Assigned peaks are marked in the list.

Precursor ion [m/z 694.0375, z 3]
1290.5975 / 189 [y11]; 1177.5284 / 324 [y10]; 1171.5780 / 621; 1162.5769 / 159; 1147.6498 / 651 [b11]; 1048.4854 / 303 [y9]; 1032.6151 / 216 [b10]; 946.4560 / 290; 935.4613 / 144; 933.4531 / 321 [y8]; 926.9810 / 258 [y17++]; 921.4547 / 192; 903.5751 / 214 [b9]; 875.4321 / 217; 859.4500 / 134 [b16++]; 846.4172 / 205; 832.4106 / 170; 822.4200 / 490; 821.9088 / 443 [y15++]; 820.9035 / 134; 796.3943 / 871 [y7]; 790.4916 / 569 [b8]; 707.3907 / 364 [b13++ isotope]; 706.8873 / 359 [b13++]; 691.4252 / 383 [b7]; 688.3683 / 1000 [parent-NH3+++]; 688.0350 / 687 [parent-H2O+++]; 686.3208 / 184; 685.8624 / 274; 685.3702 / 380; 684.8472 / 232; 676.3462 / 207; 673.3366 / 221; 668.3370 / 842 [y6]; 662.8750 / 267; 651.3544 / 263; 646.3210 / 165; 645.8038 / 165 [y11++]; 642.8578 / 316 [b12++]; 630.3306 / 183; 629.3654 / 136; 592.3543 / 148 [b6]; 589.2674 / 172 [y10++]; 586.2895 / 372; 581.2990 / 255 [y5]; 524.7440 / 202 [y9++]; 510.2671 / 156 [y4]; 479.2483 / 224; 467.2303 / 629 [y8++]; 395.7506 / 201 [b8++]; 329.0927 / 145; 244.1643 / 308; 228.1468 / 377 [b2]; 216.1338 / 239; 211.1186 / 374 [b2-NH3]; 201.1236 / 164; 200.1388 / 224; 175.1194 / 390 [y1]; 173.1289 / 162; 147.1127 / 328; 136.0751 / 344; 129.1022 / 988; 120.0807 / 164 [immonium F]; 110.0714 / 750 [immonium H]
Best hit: ARPIPGVVLEDHQSAFTSR (confident, 99%)
PTMs: none
Calculated mass: 2079.0861 Da
Error: +2.2 ppm
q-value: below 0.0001
Residues the ladder does not order: A1-R2, P3-I4, P5-G6, T17-S18

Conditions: Source species: Scophthalmus maximus. Conditions of this sample: material: liver lipid droplets; time: 48 hours post-injection; treatment: PBS injection (control). Proteolytic enzyme: trypsin. Precursors were fragmented using HCD; instrument: Q Exactive HF.